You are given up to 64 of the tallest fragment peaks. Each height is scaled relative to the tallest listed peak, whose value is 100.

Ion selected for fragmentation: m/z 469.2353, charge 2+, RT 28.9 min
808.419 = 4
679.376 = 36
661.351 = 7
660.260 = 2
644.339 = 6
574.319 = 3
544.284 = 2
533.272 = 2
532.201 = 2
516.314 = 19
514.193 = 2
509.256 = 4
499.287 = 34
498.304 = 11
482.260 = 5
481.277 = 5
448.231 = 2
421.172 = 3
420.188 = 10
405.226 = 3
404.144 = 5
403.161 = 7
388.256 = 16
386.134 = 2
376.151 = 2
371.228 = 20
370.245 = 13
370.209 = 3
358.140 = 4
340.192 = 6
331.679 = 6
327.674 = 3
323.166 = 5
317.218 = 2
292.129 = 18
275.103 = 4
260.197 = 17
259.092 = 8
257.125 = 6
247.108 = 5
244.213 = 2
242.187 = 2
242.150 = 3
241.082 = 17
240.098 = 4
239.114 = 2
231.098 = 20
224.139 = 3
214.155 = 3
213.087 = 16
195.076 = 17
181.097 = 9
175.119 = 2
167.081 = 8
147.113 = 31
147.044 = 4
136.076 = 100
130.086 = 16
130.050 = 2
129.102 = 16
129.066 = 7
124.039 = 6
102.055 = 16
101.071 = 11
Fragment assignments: 136.076 Y immonium, 679.376 y5, 499.287 y4-NH3, 147.113 y1, 371.228 y3-NH3, 231.098 a2, 516.314 y4, 292.129 int(YQ), 241.082 b2-H2O, 260.197 y2, 130.086 y1-NH3, 129.102 y1-H2O, 102.055 a1, 388.256 y3, 370.245 y3-H2O, 101.071 Q immonium, 498.304 y4-H2O, 420.188 int(YQQ), 259.092 b2, 403.161 int(EYQ-H2O), 331.679 y5-NH3^2+, 257.125 int(QQ), 340.192 y5^2+, 404.144 b3-H2O, 808.419 y6, 421.172 int(EYQ), 242.150 int(QL), 214.155 int(QL-CO), 370.209 int(QQL), 533.272 int(YQQL), 532.201 b4-H2O, 242.187 y2-H2O, 660.260 b5-H2O
Leading candidate: EEYQQLK
Probability: 0.99
Alternative assignments: n/a
Mods: none | Explained intensity: 77% | Cleavages seen: 6 of 6 | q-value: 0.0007 | Protein's organism: Entamoeba histolytica | Neutral mass: 936.456 Da

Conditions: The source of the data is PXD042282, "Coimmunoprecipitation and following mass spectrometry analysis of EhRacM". The sample comes from Entamoeba histolytica HM-1:IMSS. Recorded for this sample: strain: HM-1:IMSS; material: trophozoites; genotype: empty vector (pEhEx-HA mock); treatment: DSP crosslinking; medium: BIS medium; extract: anti-HA co-immunoprecipitation eluate. Proteolysis: trypsin. Spectra from Orbitrap Fusion Lumos.